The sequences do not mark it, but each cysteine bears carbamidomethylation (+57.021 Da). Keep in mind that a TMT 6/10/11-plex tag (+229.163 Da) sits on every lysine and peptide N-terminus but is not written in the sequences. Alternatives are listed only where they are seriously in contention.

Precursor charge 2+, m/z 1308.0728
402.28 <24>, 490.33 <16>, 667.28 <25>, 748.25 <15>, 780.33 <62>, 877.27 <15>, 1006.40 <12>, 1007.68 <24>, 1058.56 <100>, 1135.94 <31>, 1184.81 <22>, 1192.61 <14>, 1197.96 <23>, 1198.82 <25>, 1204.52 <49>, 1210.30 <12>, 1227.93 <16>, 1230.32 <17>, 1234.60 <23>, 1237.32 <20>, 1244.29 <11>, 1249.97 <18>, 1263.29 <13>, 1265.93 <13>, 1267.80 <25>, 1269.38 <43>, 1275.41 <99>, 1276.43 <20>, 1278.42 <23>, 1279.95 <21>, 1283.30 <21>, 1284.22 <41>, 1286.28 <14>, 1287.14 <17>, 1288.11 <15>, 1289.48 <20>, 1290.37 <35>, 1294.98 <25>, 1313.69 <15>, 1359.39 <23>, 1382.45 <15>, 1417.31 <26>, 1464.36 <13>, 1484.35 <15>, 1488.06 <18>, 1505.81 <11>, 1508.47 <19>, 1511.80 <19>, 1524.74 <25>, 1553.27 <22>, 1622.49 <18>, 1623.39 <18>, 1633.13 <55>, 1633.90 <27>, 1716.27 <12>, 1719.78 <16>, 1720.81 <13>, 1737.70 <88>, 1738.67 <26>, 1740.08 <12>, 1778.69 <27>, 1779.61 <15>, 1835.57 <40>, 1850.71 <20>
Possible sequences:
#1 TAPPALPTGYDS[Phospho]EEEEESRPM, probability 0.95
Modifications: phosphorylation on S12
Precursor error: -1.5 ppm
Matched intensity: 29%
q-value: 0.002
Source protein: Bromodomain-containing protein 2 (BRD2, P25440)
Residues: 622-642
Taxon: Homo sapiens
Cleavage: one end was not made by the enzyme
Peak annotations:
402.28 <24> (b2), 490.33 <16> (y4), 667.28 <25> (b5), 748.25 <15> (y6), 780.33 <62> (b6), 877.27 <15> (y7), 1006.40 <12> (y8), 1007.68 <24> (unassigned), 1058.56 <100> (unassigned), 1135.94 <31> (b19-H3PO4²⁺), 1184.81 <22> (unassigned), 1192.61 <14> (unassigned), 1197.96 <23> (unassigned), 1198.82 <25> (unassigned), 1204.52 <49> (y10-H3PO4), 1210.30 <12> (unassigned), 1227.93 <16> (unassigned), 1230.32 <17> (unassigned), 1234.60 <23> (unassigned), 1237.32 <20> (unassigned), 1244.29 <11> (unassigned), 1249.97 <18> (unassigned), 1263.29 <13> (unassigned), 1265.93 <13> (unassigned), 1267.80 <25> (unassigned), 1269.38 <43> (unassigned), 1275.41 <99> (unassigned), 1276.43 <20> (unassigned), 1278.42 <23> (unassigned), 1279.95 <21> (unassigned), 1283.30 <21> (unassigned), 1284.22 <41> (unassigned), 1286.28 <14> (unassigned), 1287.14 <17> (unassigned), 1288.11 <15> (unassigned), 1289.48 <20> (unassigned), 1290.37 <35> (unassigned), 1294.98 <25> (unassigned), 1313.69 <15> (b11), 1359.39 <23> (unassigned), 1382.45 <15> (b12-H3PO4), 1417.31 <26> (y11), 1464.36 <13> (unassigned), 1484.35 <15> (unassigned), 1488.06 <18> (unassigned), 1505.81 <11> (unassigned), 1508.47 <19> (unassigned), 1511.80 <19> (b13-H3PO4), 1524.74 <25> (unassigned), 1553.27 <22> (unassigned), 1622.49 <18> (unassigned), 1623.39 <18> (unassigned), 1633.13 <55> (unassigned), 1633.90 <27> (unassigned), 1716.27 <12> (unassigned), 1719.78 <16> (unassigned), 1720.81 <13> (unassigned), 1737.70 <88> (y15-H3PO4), 1738.67 <26> (unassigned), 1740.08 <12> (unassigned), 1778.69 <27> (unassigned), 1779.61 <15> (unassigned), 1835.57 <40> (y15), 1850.71 <20> (y16-H3PO4)

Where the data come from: Origin (species): Homo sapiens. Sample conditions: strain: HEK293T; material: cells; extract: phosphopeptide enrichment (Fe-NTA); fraction: 4. Protein digestion was performed with trypsin. The peptide ions were fragmented by CID; the mass spectrometer was Orbitrap Fusion Lumos. Fragment masses are of low resolution, good to about 0.5 m/z.